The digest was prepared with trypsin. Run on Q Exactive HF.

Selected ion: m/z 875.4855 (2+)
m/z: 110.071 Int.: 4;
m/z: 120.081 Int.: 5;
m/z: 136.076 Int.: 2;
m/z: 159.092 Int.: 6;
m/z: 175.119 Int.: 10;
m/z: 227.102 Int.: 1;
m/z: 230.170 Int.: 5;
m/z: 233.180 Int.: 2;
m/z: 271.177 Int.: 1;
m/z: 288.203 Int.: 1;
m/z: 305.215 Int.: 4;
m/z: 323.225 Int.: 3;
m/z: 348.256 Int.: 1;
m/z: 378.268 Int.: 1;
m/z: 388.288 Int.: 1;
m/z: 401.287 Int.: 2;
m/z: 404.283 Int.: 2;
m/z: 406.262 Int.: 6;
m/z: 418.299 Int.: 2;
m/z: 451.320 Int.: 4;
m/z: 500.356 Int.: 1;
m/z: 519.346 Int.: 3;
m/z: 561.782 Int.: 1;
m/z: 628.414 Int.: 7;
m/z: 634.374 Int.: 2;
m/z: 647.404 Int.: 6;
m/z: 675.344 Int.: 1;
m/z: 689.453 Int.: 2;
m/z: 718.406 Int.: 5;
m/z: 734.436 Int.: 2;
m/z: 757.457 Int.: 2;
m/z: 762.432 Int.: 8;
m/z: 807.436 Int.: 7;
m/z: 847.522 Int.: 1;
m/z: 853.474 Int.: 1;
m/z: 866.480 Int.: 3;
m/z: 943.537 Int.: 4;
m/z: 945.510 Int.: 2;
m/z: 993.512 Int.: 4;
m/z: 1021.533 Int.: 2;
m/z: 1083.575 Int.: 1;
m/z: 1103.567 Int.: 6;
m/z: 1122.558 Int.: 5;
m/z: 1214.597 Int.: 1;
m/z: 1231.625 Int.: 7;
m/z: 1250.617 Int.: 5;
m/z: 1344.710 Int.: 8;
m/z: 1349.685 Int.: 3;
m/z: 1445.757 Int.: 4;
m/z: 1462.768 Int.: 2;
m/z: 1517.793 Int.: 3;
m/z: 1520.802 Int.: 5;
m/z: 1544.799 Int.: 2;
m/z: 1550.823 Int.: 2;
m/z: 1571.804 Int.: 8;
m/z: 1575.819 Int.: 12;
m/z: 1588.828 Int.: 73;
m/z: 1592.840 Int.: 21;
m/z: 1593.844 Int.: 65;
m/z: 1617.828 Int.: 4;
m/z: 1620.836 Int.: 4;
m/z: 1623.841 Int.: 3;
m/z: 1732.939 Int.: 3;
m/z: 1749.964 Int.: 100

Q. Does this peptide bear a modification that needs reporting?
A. Affirmative: a TMTpro tag on the N-terminus and carbamidomethylation on C4.

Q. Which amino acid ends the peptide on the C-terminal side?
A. Arginine (R)

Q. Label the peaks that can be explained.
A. {"imm(W)": 159.092, "y1": 175.119, "y2-17": 271.177, "y2": 288.203, "whole tag": 305.215, "a1": 378.268, "y3": 401.287, "b1": 406.262, "y4": 500.356, "b2": 519.346, "y5": 628.414, "b3": 647.404, "y6": 757.457, "b4": 807.436, "parent-18(2+)": 866.480, "y7": 943.537, "b5": 993.512, "y8": 1103.567, "b6": 1122.558, "y9-17": 1214.597, "y9": 1231.625, "b7": 1250.617, "y10": 1344.710, "b8": 1349.685, "b9": 1462.768, "parent": 1749.964}

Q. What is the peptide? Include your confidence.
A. (+304.21)-TLQC(+57.02)WEQVLLR (99%)

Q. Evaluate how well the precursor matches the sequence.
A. The calculated m/z equals 875.4857; accordingly, the error equals -0.2 ppm.

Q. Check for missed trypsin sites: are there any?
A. Missed sites: 0.

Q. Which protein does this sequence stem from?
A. DmX-like protein 1 (Dmxl1, A0A8I5ZU67), residues 2566 to 2576.